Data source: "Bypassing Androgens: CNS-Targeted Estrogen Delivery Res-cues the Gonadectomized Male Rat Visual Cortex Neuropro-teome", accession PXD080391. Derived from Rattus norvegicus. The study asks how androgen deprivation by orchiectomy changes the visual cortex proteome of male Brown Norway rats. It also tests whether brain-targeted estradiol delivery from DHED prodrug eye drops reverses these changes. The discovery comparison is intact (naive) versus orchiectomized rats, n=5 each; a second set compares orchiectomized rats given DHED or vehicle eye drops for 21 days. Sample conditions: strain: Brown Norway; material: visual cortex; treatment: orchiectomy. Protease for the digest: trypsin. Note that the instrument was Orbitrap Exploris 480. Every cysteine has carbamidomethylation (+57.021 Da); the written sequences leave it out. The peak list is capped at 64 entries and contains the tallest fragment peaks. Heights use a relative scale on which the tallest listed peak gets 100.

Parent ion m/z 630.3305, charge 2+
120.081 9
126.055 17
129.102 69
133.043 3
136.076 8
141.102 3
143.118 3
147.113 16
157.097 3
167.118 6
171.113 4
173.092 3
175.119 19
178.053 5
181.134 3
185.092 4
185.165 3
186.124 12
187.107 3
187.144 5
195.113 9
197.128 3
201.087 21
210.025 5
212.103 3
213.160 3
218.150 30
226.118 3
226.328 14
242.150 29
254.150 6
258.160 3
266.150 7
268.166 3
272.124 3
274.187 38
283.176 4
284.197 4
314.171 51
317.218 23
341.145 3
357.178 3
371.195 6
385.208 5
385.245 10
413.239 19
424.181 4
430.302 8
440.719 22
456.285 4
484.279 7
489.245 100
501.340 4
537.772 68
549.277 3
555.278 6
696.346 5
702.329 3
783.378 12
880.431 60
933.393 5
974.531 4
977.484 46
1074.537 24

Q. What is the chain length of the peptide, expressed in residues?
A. Residues: 11.

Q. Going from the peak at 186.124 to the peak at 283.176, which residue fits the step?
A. The distance between the peaks is 97.052, which fits the residue mass of proline (P), 97.053.

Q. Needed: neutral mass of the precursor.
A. Using (m/z − 1.00728) × 2, the mass is 1258.646 Da.

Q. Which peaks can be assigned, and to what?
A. 175.119: y1 +R | 549.277: y4 +SWT | 696.346: y5 +F | 783.378: y6 +S | 880.431: y7 +P | 440.719: y7++ | 977.484: y8 +P | 489.245: y8++ | 1074.537: y9 +P | 537.772: y9++ | 186.124: b2 +GK | 283.176: b3 +P | 266.150: b3-NH3 | 157.097: internal PS-CO | 167.118: internal PP-CO | 185.092: internal PS | 195.113: internal PP | 702.329: internal PPSFSW | 120.081: imm(F)

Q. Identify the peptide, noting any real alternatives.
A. GKPPPSFSWTR
Confidence: 0.99

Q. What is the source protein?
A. Neuronal cell adhesion molecule (Nrcam, P97686), residues 72 to 82; it is shared, with other genes numbering 4.

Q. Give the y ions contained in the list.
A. y1, y4, y5, y6, y7, y8 and y9.

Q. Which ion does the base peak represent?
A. It is y8++ at m/z 489.245: the last 8 residues (PPSFSWTR), charge 2+.